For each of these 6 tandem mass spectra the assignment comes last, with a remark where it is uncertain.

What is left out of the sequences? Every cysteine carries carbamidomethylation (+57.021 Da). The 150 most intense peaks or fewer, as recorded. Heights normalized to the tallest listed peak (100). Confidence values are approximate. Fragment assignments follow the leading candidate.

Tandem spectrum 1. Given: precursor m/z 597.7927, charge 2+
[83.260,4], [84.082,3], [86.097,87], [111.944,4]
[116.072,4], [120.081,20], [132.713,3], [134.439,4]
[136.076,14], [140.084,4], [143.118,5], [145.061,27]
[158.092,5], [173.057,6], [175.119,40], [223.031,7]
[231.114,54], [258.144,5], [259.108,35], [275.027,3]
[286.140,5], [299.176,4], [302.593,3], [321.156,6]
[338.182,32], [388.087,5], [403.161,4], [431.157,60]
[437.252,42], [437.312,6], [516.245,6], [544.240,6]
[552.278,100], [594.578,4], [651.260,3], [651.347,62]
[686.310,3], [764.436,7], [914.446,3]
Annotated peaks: no assignments
Assignment: unknown
Measured neutral mass: 1193.571 Da

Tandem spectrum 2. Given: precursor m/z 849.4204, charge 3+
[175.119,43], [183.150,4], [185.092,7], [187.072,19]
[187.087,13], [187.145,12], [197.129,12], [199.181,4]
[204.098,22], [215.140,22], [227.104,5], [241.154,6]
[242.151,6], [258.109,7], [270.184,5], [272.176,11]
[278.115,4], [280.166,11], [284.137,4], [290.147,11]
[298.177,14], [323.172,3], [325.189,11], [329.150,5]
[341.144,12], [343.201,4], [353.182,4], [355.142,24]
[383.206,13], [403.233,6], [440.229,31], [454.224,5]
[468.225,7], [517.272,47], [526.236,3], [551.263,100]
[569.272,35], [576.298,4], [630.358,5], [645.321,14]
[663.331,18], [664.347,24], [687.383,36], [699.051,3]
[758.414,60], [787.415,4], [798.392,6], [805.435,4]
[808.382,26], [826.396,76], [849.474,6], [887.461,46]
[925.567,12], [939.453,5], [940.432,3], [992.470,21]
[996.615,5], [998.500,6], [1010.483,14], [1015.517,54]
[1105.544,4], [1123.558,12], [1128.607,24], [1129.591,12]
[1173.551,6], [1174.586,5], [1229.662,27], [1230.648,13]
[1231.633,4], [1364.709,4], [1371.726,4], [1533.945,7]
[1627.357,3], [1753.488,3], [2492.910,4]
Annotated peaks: no assignments
Assignment: not identified
Measured neutral mass: 2545.239 Da

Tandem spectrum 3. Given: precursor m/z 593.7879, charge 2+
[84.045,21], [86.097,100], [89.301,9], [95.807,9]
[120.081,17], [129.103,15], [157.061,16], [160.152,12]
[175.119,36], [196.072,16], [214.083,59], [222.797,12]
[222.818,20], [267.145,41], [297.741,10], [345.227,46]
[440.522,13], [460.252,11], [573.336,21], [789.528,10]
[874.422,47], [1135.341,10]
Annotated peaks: no assignments
Assignment: no confident match
Measured neutral mass: 1185.561 Da

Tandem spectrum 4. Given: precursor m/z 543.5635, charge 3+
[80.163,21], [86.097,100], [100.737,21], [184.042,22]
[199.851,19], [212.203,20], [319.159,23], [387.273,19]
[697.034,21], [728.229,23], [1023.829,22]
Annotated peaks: no assignments
Assignment: unknown
Measured neutral mass: 1627.669 Da

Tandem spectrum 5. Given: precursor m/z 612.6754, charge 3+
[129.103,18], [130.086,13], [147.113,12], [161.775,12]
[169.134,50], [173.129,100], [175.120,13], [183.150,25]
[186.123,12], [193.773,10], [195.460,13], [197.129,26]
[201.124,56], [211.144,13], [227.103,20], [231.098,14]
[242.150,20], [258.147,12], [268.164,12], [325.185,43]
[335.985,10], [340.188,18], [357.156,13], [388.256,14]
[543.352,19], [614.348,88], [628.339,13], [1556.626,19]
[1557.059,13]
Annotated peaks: no assignments
Assignment: no peptide assigned
Measured neutral mass: 1835.004 Da

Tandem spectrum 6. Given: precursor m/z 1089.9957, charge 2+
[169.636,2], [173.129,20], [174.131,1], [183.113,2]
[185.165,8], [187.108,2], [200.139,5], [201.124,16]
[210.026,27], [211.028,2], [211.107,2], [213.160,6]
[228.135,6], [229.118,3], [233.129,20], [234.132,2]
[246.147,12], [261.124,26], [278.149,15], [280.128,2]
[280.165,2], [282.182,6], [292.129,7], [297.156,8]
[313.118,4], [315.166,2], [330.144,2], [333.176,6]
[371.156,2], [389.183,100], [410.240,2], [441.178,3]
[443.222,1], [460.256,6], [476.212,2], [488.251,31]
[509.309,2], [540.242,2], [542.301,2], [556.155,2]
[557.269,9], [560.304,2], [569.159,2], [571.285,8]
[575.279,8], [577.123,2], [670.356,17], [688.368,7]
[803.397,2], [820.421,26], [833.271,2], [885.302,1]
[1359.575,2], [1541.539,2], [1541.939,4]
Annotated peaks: no assignments
Assignment: unassigned
Measured neutral mass: 2177.977 Da

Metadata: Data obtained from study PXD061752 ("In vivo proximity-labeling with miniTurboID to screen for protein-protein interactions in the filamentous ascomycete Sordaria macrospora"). The analysed material came from Sordaria macrospora. The sample was digested using trypsin. For these measurements the instrument was Q Exactive HF. Multiply charged fragments may be listed at their singly charged m/z, since the data were charge-deconvoluted.